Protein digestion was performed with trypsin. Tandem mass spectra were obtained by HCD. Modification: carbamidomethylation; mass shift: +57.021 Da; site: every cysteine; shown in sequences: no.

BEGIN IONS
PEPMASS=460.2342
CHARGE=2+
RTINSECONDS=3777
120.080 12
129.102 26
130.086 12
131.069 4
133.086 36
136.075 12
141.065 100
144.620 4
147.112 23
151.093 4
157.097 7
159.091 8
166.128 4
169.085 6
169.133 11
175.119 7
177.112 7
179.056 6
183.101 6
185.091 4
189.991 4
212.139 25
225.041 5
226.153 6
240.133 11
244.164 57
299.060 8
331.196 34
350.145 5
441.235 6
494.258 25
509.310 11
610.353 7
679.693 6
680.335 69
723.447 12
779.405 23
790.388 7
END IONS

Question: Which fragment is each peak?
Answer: y1 +K 147.11, y2 +P 244.16, y3 +S 331.20, y4 +Y 494.26, y5 +W 680.34, y6 +V 779.41, b1 +(+43.01)-P 141.07, b2 +V 240.13, y1-H2O 129.10, y1-NH3 130.09, y2-H2O 226.15, a2 212.14, int. SP-CO 157.10, int. SP 185.09, int. WY 350.15, Imm-Y 136.08, Imm-W 159.09

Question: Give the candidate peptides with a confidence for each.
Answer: (+43.01)-PVWYSPK [0.99]